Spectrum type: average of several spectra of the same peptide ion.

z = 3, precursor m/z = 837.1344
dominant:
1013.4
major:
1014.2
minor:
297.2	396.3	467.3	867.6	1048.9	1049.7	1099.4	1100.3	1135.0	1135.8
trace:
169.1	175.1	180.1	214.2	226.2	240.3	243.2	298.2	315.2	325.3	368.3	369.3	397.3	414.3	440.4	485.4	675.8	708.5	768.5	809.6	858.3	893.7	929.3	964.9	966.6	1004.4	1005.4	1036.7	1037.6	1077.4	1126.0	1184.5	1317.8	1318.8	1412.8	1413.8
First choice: AAVATAPAAALQRPLAGAVTLEYQR 0.99
Mods: none | Molecular formula: C111H185N33O33 | Residues whose order the peaks leave open: A1-V3, L11-R13, P14-T20, L21-Q24
Assigned peaks: 175.1 is y1, 396.3 is b5-H2O, 397.3 is b5-H2O isotope, 414.3 is b5, 467.3 is b6-H2O, 485.4 is b6, 708.5 is y5, 858.3 is y15^2, 893.7 is y16^2, 929.3 is y17^2, 964.9 is y18^2, 1013.4 is y19^2, 1048.9 is y20^2, 1099.4 is y21^2, 1135.0 is y22^2, 1317.8 is y12, 1318.8 is y12 isotope

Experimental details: Taxonomy: Zea mays. Method used for fragmentation: HCD. Low-resolution MS/MS; allow 0.5 m/z on fragment masses.